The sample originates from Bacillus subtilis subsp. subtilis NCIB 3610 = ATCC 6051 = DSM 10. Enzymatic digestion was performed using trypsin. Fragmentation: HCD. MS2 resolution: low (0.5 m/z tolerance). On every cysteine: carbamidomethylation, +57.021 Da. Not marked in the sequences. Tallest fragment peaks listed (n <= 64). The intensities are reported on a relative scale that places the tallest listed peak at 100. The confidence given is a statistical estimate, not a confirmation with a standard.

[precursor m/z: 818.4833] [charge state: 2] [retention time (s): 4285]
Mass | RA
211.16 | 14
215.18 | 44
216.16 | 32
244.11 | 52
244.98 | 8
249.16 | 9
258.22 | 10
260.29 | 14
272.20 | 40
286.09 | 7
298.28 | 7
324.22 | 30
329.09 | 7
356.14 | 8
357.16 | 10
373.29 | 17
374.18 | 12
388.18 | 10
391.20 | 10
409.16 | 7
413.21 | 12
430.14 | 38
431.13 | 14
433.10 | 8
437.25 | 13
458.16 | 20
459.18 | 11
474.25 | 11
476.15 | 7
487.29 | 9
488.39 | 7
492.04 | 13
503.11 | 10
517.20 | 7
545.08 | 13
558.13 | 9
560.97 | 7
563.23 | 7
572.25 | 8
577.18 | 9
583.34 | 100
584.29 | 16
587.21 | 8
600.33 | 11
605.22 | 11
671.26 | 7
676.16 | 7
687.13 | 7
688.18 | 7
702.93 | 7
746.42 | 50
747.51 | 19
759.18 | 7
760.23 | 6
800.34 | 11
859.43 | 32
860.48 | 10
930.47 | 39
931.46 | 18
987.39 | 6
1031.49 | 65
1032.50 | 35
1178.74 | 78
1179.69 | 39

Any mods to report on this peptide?
No reportable modification.

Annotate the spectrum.
215.18: b2, 244.11: a3, 260.29: y2, 272.20: b3, 356.14: y3-NH3, 373.29: y3, 430.14: y7^2+ or a4, 458.16: b4, 577.18: a5, 583.34: y5, 584.29: y5 isotope, 587.21: b5-H2O, 605.22: b5, 688.18: b6-H2O, 746.42: y6, 747.51: y6 isotope, 859.43: y7, 860.48: y7 isotope, 930.47: y8, 931.46: y8 isotope, 1031.49: y9, 1032.50: y9 isotope, 1178.74: y10, 1179.69: y10 isotope

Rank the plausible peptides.
1. TIGWFTAIYPLLIK	99%

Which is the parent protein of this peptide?
Plipastatin synthase subunit D (ppsD, P94459), residues 3414 to 3427.

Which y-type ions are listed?
y2, y3, y5, y6, y7, y8, y9 and y10.